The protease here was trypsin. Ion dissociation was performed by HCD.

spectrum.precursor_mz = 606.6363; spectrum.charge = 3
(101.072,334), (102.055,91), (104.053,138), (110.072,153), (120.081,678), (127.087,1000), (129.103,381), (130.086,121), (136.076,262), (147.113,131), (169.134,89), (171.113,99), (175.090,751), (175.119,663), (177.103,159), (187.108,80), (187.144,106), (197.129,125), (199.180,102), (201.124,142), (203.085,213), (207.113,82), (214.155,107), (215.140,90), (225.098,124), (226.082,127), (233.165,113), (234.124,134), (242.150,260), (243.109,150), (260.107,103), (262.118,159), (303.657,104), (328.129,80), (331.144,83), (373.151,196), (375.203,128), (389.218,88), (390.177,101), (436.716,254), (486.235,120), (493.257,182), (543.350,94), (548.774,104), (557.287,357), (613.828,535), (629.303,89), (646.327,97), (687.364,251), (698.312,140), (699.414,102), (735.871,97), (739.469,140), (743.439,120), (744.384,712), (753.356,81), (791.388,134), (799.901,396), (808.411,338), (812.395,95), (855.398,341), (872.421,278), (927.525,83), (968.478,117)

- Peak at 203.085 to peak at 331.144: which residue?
  The peaks are 128.059 apart, matching glutamine (Q) with residue mass 128.059.

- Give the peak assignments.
  175.119 (y1) | 646.327 (y5) | 872.421 (y7) | 436.716 (y7(2+)) | 493.257 (y8(2+)) | 557.287 (y9(2+)) | 613.828 (y10(2+)) | 687.364 (y11(2+)) | 744.384 (y12(2+)) | 808.411 (y13(2+)) | 203.085 (b2) | 331.144 (b3) | 629.303 (y5-NH3) | 855.398 (y7-NH3) | 968.478 (y8-NH3) | 548.774 (y9-NH3(2+)) | 735.871 (y12-NH3(2+)) | 799.901 (y13-NH3(2+)) | 175.090 (a2) | 214.155 (LQ-CO internal) | 234.124 (NF-CO internal) | 242.150 (LQ internal) | 243.109 (QN internal) | 260.107 (MQ internal) | 262.118 (NF internal) | 375.203 (NFL internal) | 389.218 (FLQ internal) | 390.177 (QNF internal) | 698.312 (PEAERD internal) | 101.072 (imm. Q) | 102.055 (imm. E) | 104.053 (imm. M) | 120.081 (imm. F)

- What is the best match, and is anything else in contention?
  AMQNFLQLPEAERDR
How sure: almost certain, 99%
Lower-ranked matches: none close